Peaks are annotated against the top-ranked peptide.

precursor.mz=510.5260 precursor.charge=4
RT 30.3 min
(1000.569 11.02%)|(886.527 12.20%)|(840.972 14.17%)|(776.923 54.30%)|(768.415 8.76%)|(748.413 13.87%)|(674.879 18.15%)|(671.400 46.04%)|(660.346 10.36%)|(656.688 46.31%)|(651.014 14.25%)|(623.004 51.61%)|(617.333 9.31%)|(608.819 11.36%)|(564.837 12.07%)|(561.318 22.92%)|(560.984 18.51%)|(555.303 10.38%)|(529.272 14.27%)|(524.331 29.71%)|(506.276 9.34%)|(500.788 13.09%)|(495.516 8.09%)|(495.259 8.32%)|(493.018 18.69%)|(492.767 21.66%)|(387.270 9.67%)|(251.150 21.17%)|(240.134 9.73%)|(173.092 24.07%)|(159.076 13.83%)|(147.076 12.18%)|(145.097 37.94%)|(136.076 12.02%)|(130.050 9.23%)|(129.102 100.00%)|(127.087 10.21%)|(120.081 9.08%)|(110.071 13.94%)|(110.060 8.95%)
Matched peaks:
387.270 y3+
524.331 y4+
671.400 y5+
886.527 y7+
1000.569 y8+
500.788 y8++
564.837 y9++
674.879 y11++
748.413 y12++
776.923 y13++
840.972 y14++
560.984 y14+++
623.004 y16+++
656.688 y17+++
492.767 y17++++
173.092 b2+
768.415 y13-NH3++
145.097 a2+
159.076 TG internal
110.071 imm. H
120.081 imm. F
136.076 imm. Y
493.018 y17++++ M+1
561.318 y14+++ M+1
Call: ATGEKGFGYKNSKFHRVI
Estimated probability: 99%
Formula: C93H143N27O25; Monoisotopic mass: 2038.0748 Da; Precursor error: +0.0 ppm; Matched intensity: 67%; From protein: Peptidyl-prolyl cis-trans isomerase B (PPIB, P23284)

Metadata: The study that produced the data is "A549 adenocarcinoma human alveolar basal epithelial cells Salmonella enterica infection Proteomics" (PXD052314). The study covers Escherichia coli and Homo sapiens. Sample details: strain: A549; material: cells. No protease was used to prepare these peptides. Tandem mass spectra were obtained on Orbitrap Exploris 480 by means of HCD fragmentation.